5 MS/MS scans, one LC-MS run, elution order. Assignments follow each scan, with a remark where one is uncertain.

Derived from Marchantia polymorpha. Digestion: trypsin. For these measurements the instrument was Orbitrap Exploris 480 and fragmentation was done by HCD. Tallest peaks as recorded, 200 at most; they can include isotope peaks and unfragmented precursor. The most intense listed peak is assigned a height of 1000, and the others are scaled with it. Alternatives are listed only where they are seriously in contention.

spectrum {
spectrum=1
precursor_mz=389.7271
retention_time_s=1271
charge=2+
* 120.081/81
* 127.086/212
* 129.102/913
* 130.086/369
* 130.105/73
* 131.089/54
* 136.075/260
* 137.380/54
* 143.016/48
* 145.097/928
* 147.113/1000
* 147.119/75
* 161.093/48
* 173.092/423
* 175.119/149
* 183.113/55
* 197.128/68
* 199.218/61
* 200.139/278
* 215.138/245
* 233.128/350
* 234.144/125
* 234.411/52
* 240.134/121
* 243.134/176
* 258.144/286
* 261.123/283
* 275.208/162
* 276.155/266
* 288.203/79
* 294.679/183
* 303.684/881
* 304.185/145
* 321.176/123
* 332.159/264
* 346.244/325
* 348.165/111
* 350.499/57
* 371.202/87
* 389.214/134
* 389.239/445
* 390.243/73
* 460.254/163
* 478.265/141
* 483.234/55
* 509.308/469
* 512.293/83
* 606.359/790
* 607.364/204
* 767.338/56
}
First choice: none found

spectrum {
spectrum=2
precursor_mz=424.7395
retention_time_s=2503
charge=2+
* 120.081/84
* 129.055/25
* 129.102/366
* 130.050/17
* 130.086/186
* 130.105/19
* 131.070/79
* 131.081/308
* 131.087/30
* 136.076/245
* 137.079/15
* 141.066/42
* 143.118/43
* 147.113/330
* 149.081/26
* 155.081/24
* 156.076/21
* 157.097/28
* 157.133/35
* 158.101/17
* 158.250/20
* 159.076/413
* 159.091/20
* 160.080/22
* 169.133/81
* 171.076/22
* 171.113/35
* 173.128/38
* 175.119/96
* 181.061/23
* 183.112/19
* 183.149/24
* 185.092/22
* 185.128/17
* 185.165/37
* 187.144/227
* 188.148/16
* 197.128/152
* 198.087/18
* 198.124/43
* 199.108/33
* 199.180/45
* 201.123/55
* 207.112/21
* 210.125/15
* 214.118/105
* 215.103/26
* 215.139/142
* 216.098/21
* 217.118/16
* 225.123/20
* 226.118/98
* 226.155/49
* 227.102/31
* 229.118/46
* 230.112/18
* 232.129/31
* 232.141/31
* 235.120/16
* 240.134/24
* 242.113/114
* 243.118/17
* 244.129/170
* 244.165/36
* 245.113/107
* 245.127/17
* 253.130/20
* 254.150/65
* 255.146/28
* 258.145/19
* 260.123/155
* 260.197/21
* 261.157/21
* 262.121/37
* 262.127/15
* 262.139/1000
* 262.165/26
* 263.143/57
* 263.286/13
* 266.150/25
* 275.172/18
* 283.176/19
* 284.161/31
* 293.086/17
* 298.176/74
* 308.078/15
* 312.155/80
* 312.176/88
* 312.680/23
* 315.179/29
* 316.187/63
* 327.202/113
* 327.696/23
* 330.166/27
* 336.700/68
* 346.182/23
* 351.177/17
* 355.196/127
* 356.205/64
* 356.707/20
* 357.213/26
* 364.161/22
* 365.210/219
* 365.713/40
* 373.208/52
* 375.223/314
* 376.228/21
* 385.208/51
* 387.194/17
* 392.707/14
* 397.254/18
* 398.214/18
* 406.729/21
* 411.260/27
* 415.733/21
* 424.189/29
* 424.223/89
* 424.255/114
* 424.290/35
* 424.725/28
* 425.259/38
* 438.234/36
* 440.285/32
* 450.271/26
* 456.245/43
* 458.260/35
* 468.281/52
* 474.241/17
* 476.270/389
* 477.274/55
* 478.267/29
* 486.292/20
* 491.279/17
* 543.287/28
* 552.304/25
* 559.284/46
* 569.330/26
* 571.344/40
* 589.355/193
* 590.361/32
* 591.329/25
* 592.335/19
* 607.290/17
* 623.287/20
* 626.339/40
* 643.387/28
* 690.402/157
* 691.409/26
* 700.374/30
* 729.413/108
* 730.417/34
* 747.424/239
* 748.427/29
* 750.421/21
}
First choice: ASTITDLK [good]
Peak assignments: 129.102 [y1-H2O] | 130.086 [y1-NH3] | 130.105 [y1-H2O 13C] | 131.081 [a2] | 141.066 [b2-H2O] | 147.113 [y1] | 159.076 [b2] | 160.080 [b2 13C] | 232.129 [a3] | 242.113 [b3-H2O] | 243.118 [b3-H2O 13C] | 260.123 [b3] | 260.197 [y2] | 298.176 [int. TIT-H2O] | 312.155 [int. ITD-H2O] | 316.187 [int. TIT] | 330.166 [int. ITD] | 336.700 [y6-H2O(2+)] | 355.196 [b4-H2O] | 357.213 [y3-H2O] | 373.208 [b4] | 375.223 [y3] | 376.228 [y3 13C] | 415.733 [precursor-H2O(2+)] | 456.245 [b5-H2O] | 458.260 [y4-H2O] | 476.270 [y4] | 477.274 [y4 13C] | 571.344 [y5-H2O] | 589.355 [y5] | 590.361 [y5 13C] | 690.402 [y6] | 691.409 [y6 13C]

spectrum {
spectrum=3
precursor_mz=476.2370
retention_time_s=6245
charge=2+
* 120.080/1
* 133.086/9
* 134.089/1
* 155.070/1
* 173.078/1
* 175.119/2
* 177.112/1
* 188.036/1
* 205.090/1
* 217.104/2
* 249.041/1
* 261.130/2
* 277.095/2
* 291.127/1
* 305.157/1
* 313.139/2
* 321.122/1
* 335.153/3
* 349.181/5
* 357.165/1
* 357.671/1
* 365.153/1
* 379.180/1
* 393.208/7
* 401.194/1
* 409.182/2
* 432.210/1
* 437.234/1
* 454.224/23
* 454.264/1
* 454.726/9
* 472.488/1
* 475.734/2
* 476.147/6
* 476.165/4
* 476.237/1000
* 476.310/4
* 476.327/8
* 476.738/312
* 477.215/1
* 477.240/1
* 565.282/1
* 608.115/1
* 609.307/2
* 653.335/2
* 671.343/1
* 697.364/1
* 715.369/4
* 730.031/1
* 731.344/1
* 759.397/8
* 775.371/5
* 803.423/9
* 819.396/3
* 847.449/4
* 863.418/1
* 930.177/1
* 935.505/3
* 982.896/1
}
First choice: no confident match

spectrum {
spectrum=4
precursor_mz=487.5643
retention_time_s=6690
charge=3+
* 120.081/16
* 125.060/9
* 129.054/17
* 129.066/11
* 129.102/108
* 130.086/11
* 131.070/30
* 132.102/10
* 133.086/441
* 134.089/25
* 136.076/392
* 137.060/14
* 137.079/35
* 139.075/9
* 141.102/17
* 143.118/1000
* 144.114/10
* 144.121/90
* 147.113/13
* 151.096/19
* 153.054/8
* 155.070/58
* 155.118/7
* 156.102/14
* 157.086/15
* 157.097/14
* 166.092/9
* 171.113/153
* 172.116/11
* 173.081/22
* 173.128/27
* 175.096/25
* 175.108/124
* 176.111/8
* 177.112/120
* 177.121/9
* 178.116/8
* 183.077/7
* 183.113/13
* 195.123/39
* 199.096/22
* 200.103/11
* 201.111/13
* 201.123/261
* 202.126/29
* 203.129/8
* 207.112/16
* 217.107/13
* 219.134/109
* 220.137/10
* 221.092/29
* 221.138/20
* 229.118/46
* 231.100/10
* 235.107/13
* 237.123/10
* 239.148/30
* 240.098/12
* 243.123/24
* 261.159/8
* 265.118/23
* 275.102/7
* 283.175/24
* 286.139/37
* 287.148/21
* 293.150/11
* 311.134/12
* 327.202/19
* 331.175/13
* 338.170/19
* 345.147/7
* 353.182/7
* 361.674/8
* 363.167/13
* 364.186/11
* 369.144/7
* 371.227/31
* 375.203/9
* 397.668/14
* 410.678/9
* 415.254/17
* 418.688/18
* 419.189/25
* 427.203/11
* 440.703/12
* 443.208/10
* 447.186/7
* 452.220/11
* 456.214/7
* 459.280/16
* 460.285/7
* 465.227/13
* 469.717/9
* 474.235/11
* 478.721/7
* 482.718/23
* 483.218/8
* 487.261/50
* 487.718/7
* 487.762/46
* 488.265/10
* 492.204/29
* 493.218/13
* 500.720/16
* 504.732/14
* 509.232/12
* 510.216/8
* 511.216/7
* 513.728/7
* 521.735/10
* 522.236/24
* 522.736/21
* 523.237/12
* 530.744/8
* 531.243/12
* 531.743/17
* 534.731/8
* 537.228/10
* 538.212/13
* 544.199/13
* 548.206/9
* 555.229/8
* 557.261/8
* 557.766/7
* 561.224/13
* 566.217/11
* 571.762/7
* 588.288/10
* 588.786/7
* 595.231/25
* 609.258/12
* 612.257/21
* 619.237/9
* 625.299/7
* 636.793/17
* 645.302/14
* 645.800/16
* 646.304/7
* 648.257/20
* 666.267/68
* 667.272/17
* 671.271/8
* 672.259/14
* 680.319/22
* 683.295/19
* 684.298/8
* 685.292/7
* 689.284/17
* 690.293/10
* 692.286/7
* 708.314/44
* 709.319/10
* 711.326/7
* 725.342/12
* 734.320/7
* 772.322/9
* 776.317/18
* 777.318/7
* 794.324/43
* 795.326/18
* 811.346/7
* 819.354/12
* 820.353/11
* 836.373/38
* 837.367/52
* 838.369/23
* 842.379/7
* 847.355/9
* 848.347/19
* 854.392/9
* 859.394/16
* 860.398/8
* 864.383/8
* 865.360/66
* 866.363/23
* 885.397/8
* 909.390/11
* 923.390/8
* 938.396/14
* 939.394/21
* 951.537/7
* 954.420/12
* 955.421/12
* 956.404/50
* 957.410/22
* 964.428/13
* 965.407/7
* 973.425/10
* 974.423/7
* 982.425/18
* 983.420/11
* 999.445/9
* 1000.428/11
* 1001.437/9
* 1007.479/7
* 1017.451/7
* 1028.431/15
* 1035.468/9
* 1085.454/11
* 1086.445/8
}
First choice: no peptide assigned

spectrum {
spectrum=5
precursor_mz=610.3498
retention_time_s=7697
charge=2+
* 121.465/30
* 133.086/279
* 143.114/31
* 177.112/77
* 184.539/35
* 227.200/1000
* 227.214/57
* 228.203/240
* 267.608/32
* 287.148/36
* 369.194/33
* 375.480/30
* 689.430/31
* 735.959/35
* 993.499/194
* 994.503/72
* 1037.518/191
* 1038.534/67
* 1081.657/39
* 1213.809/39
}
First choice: unidentified